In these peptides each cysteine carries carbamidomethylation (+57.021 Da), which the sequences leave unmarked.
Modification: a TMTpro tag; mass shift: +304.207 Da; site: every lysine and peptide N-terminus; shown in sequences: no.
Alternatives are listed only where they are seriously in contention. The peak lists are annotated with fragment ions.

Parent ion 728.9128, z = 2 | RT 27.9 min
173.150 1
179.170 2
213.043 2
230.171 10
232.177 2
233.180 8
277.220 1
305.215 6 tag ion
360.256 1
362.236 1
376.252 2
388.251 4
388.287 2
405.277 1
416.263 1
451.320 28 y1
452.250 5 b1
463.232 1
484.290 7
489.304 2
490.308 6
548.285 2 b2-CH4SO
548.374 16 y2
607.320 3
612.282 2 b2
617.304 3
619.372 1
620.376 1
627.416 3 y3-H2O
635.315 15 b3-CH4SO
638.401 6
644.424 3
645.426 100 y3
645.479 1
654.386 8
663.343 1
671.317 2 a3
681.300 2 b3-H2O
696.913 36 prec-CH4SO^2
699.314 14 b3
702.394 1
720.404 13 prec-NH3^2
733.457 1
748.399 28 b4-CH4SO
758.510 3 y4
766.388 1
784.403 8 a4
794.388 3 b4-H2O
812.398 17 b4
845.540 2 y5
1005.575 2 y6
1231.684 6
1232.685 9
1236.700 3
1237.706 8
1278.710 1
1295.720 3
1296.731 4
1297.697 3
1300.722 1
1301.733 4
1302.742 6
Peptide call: M[Oxidation]CSIPPK
Certainty: confident, 99%
Chemical formula: C51[13C]14H111N11[15N]4O17S2 | Theoretical neutral mass: 1455.8075 Da | Precursor mass error: +2.4 ppm | Explained intensity: 70% | Backbone bonds with an ion: 6 of 6 | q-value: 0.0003 | Protein: Calcium-regulated heat-stable protein 1 (CARHSP1, Q9Y2V2) | Protein positions: 111-117 | Species: Homo sapiens | Neutral mass: 1455.811 Da | Order taken from the database: none

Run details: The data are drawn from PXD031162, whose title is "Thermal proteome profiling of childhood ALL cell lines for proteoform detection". The specimen is from Homo sapiens. Thermal proteome profiling of 20 childhood B cell precursor acute lymphoblastic leukemia cell lines was used to detect functional proteoform groups from peptide melting curves and to link proteoform thermal stability to drug sensitivity. Each TMTpro 16-plex set combines eight heating temperatures (41–63 °C) of two cell lines and was deeply fractionated by HiRIEF before LC-MS/MS. Experimental condition: material: cells; health: childhood B cell precursor acute lymphoblastic leukemia; extract: soluble protein after heat treatment; fraction: 57. The digest was prepared with trypsin. Spectra were acquired by HCD fragmentation; the instrument was Q Exactive HF.